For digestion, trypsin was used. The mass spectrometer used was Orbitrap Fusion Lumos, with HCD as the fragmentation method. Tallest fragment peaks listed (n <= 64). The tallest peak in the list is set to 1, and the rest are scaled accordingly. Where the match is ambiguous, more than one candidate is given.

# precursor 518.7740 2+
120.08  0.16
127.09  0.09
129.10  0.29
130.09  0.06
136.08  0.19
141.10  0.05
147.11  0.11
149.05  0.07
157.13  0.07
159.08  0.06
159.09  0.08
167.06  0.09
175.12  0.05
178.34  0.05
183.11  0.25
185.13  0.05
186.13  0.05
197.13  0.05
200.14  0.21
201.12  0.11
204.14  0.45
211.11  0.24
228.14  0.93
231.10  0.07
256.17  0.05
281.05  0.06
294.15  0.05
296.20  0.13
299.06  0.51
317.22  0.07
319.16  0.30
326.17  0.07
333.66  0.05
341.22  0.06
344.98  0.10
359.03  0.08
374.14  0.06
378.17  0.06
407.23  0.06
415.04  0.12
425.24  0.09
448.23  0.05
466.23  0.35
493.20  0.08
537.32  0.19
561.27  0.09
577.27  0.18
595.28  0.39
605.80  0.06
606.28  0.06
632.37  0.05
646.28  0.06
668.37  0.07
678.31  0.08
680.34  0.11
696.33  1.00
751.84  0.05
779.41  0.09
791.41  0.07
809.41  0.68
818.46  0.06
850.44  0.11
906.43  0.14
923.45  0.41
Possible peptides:
* LNITEFDGK - very high, 99%
Modified residues: none
Molecular formula: C46H73N11O16
Theoretical neutral mass: 1035.5237 Da
Intensity explained: 62%
Bonds covered: 8 of 8
Measured neutral mass: 1035.533 Da
Peak annotations: 147.11 y1 | 204.14 y2 | 319.16 y3 | 466.23 y4 | 595.28 y5 | 696.33 y6 | 809.41 y7 | 923.45 y8 | 228.14 b2 | 341.22 b3 | 129.10 y1-18 | 130.09 y1-17 | 186.13 y2-18 | 577.27 y5-18 | 678.31 y6-18 | 791.41 y7-18 | 906.43 y8-17 | 211.11 b2-17 | 425.24 b4-17 | 200.14 a2 | 493.20 int. TEFD | 120.08 imm. F